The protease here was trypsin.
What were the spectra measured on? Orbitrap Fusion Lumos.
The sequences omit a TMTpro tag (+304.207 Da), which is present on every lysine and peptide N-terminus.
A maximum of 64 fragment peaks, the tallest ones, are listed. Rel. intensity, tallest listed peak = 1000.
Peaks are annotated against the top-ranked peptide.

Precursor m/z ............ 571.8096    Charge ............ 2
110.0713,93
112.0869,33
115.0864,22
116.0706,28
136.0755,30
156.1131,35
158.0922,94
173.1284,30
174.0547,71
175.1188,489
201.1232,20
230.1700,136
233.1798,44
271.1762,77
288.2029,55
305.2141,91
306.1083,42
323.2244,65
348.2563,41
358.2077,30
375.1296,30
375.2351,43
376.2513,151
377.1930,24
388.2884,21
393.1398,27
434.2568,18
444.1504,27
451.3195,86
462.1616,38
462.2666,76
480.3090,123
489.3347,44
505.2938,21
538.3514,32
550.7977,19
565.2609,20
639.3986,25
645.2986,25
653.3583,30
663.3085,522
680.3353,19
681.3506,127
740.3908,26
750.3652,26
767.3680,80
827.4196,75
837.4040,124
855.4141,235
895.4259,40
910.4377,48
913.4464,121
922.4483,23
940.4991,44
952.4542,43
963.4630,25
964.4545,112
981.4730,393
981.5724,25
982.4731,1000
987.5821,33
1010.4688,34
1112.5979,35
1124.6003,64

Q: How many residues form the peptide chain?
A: 7 residues in total.

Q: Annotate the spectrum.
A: y1 (175.1188); y2 (288.2029); y3 (375.2351); y4 (462.2666); y5 (680.3353); y6 (767.3680); b1 (376.2513); b3 (681.3506); b5 (855.4141); y1-NH3 (158.0922); y2-NH3 (271.1762); y3-NH3 (358.2077); y5-NH3 (663.3085); b5-H2O (837.4040); a1 (348.2563); a3 (653.3583); a5 (827.4196); int(SW(+31.99)S-H2O) (375.1296); int(SW(+31.99)S) (393.1398); immonium R-NH3 (112.0869); cleaved tag (305.2141)

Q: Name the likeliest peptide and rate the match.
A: ASW(+31.99)SSLR, 0.90

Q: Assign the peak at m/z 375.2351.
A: The signal at m/z 375.2351 corresponds to y3, namely the last 3 residues (SLR), charge 1+.

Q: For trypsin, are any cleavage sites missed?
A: Count: 0.